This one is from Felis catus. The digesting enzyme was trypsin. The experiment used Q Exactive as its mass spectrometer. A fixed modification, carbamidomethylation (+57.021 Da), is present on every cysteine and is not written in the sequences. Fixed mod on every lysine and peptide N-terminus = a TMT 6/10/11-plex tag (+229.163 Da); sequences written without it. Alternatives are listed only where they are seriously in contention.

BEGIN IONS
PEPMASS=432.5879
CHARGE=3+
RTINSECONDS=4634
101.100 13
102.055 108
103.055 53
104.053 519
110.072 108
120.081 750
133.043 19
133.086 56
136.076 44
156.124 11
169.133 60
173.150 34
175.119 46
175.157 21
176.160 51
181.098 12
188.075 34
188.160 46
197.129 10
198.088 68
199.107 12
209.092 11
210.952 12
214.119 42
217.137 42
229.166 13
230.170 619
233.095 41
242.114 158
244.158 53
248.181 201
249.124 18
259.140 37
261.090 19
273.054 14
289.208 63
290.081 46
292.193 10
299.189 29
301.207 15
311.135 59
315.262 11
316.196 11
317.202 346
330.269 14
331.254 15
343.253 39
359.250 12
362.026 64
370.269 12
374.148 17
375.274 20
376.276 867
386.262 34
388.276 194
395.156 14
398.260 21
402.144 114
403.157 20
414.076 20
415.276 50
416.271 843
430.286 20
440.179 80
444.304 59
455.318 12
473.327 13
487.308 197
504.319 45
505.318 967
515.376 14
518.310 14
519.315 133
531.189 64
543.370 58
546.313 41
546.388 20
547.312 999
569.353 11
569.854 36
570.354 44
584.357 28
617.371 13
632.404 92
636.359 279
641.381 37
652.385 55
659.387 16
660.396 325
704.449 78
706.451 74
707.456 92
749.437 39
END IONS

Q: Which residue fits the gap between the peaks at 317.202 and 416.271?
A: The step is 99.069; valine (V) has residue mass 99.068 and matches it.

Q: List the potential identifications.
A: SVMLMEK - 0.99

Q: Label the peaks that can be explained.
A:
  102.055 imm(E)
  104.053 imm(M)
  230.170 tag ion
  233.095 ME-CO internal
  244.158 y2-H2O^2
  261.090 ME internal
  289.208 a1
  317.202 b1
  359.250 y1-NH3
  376.276 y1
  388.276 a2
  398.260 b2-H2O
  416.271 b2
  487.308 y2-H2O
  505.318 y2
  519.315 a3
  547.312 b3
  632.404 a4
  636.359 y3
  660.396 b4
  749.437 y4

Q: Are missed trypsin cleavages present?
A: None present.

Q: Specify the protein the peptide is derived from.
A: Complement C3 (C3, A0ABI8ASK7), residues 673 to 679.

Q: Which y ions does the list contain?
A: y1, y2, y3 and y4.

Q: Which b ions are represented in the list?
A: b1, b2, b3 and b4.